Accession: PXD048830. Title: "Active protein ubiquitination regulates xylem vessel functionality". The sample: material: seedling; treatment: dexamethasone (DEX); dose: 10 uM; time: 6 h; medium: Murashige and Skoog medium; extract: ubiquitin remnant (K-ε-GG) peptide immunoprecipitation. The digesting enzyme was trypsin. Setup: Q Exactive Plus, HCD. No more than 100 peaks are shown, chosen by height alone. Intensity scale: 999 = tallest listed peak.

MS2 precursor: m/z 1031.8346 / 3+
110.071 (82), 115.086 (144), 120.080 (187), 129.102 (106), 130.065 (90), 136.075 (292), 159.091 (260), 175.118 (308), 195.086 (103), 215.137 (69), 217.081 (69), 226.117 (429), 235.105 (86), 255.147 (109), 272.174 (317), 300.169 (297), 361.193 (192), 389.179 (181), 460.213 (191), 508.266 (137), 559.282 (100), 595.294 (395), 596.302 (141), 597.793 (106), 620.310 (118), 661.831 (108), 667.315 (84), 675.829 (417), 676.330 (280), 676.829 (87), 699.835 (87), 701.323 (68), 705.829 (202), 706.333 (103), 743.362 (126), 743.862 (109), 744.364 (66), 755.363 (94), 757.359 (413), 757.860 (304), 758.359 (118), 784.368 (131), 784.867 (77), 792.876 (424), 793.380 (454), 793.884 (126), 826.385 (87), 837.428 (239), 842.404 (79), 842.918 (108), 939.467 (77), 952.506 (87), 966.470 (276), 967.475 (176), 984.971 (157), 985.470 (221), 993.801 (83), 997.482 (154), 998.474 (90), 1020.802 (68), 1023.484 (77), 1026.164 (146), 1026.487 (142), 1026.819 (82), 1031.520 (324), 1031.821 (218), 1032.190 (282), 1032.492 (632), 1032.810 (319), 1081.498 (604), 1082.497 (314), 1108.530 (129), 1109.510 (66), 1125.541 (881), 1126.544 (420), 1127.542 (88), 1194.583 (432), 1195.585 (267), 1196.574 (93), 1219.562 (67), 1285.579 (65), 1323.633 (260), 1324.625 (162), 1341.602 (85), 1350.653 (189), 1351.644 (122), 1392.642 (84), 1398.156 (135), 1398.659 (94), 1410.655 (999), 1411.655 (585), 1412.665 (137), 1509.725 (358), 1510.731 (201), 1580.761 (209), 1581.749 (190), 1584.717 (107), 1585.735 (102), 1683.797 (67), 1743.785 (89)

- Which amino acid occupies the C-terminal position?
  Arginine, symbol R.

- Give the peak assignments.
  y1 175.12
y2 361.19
y3 508.27
y4 595.29
y5 837.43
y6 966.47
y7 1081.50
y8 1194.58
y8^2 597.79
y9 1323.63
y10 1410.66
y10^2 705.83
y11 1509.73
y11^2 755.36
y12 1580.76
y15^2 984.97
y19^2 1219.56
b2 300.17
b6 793.38
b8 997.48
b9 1125.54
b11 1350.65
b11^2 675.83
b12^2 757.36
b13^2 792.88
b14 1683.80
b14^2 842.40
y10-18 1392.64
b11-17^2 667.32
b13-17^2 784.37
a2 272.17
precursor-17^3 1026.16
precursor^3 1031.82
int HG 195.09
int SE 217.08
int QP 226.12
int YA 235.11
int PQY 389.18
int PQYA 460.21
int PQYAV 559.28
H immonium 110.07
F immonium 120.08
Y immonium 136.08
W immonium 159.09
y4 isotope 596.30
b11^2 isotope 676.33
b11^2 2nd isotope 676.83
y10^2 isotope 706.33
b12^2 isotope 757.86
b12^2 2nd isotope 758.36
b13-17^2 isotope 784.87
y6 isotope 967.48
y15^2 isotope 985.47
y7 isotope 1082.50
b9 isotope 1126.54
b9 2nd isotope 1127.54
y8 isotope 1195.59
y10 isotope 1411.66
y10 2nd isotope 1412.67
y11 isotope 1510.73

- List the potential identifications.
    WLIENHGFQPQYAVSELDEK(gg)SFWR: 0.99

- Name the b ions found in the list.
  b2, b6, b8, b9, b11, b12, b13 and b14.

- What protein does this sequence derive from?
  Delta(24)-sterol reductase (DIM, Q39085), residues 485 to 508.

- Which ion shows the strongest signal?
  The peak at m/z 1410.655 is the ion y10, which here means the last 10 residues (SELDEKSFWR), charge 1+.

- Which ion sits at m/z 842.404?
  The peak at m/z 842.404 is assigned to b14^2, which represents the first 14 residues (WLIENHGFQPQYAV), charge 2+.